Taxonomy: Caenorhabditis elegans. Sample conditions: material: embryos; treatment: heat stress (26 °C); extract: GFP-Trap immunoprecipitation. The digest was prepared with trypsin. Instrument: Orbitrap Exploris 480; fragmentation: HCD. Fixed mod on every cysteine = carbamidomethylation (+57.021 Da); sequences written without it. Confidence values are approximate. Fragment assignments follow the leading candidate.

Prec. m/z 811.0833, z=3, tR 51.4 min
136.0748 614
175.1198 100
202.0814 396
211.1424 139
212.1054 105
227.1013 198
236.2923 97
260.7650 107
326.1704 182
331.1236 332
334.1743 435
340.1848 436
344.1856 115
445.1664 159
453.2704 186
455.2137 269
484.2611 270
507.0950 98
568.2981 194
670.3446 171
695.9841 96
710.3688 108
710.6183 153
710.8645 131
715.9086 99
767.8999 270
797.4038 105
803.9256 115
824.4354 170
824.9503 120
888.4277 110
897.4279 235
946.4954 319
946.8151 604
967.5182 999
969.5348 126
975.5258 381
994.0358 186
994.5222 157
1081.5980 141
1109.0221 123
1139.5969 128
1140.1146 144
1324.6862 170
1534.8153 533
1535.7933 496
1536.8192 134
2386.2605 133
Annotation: y6 670.3446 | y9 967.5182 | y9²⁺ 484.2611 | y14 1534.8153 | y14²⁺ 767.8999 | y18²⁺ 994.0358 | b2 202.0814 | b3 331.1236 | b4 445.1664 | b8 897.4279 | y13-H2O²⁺ 710.3688 | y13-NH3²⁺ 710.8645 | internal PID 326.1704 | internal PEI 340.1848 | internal PEIL 453.2704 | internal PIDE 455.2137 | internal PIDEI 568.2981
Putative IDs:
* NSENPEILPIDEIPTVHVESAK - 0.90
PTMs: none; Formula: C106H171N27O38; Monoisotopic mass: 2430.2278 Da; Bond coverage: 6 of 21; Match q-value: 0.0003; Protein: CID domain-containing protein (rif-1.1, Q9XVR0); Neutral mass: 2430.228 Da; Stretches of unproven order: N1-S2, P5-L8, P9-I13, P14-V16, H17-K22